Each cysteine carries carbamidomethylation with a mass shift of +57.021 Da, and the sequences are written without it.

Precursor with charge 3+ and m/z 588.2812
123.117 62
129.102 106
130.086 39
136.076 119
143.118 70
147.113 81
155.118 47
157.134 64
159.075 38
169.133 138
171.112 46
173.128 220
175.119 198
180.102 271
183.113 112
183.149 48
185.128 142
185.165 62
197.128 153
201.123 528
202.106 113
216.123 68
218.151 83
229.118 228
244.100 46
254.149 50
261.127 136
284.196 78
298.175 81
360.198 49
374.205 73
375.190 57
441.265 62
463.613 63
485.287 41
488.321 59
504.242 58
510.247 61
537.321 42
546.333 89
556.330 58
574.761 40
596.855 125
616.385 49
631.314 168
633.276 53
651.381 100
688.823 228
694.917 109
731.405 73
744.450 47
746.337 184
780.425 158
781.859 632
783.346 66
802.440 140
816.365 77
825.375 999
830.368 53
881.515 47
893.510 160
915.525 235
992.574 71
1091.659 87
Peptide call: LSADDIERMVEEAER (confident)
Mods: none
Molecular formula: C71H119N21O29S
Monoisotopic mass: 1761.8203 Da
Cleavages seen: 10 of 14
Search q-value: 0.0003
Organism: Ectocarpus siliculosus
Precursor neutral mass: 1761.822 Da
Assigned peaks:
175.12  y1
504.24  y4
633.28  y5
510.25  y8++
574.76  y9++
631.31  y10++
688.82  y11++
746.34  y12++
781.86  y13++
825.38  y14++
201.12  b2
816.37  y14-H2O++
183.11  b2-H2O
254.15  b3-H2O
173.13  a2
159.08  int. SA
229.12  int. DI

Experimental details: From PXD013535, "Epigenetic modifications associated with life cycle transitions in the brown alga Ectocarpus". The specimen is from Ectocarpus siliculosus. The protease here was trypsin. Spectra were recorded on Q Exactive HF-X using HCD fragmentation.